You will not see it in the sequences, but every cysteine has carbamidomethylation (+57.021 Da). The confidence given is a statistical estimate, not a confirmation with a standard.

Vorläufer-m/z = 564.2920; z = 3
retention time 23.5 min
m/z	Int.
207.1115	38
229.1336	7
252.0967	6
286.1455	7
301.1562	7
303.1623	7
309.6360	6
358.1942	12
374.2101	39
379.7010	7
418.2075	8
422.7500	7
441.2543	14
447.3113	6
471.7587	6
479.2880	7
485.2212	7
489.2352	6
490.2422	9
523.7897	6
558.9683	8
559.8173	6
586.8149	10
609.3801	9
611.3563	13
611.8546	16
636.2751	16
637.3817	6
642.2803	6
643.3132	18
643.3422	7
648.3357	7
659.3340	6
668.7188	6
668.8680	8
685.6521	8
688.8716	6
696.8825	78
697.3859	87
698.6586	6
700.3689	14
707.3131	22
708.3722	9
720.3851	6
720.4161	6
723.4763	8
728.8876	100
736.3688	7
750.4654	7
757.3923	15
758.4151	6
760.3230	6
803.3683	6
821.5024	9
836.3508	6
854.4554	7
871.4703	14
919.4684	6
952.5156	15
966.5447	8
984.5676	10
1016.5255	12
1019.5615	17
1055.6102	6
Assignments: {"y3 +AQR": 374.2101, "y4 +D": 489.2352, "y5 +M[+15.9949]": 636.2751, "y6 +A": 707.3131, "y8 +VL": 919.4684, "y9 +P": 1016.5255, "y10²⁺ +R": 586.8149, "y12²⁺ +NL": 700.3689, "y13²⁺ +G": 728.8876, "b8": 871.4703, "b9 +L": 984.5676, "b10 +A": 1055.6102, "b12²⁺ +M[+15.9949]D": 659.3340, "y2-NH3": 286.1455, "y5-H2O²⁺": 309.6360, "y6-CH4SO": 643.3132, "y7-NH3": 803.3683, "y9-CH4SO": 952.5156, "y13-NH3²⁺": 720.3851, "b8-NH3": 854.4554, "b9-H2O": 966.5447, "a2": 207.1115, "int. GNLR": 441.2543}
What it could be:
* SFGNLRPVLAM[+15.9949]DAQR [confident]
Mods: oxidation on M11
Chemical formula: C72H119N23O22S
Monoisotopic mass: 1689.8621 Da
Cleavages seen: 10 of 14
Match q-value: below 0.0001

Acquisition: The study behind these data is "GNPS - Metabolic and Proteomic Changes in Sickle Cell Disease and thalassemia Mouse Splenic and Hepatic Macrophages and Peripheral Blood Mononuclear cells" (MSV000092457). Sample organism: Mus musculus. Sample conditions: material: spleen macrophages; health: beta-thalassemia; genotype: Hbbth3/+ (heterozygous beta1/beta2 globin deletion). The proteins underwent trypsin digestion. Measured on timsTOF Pro 2.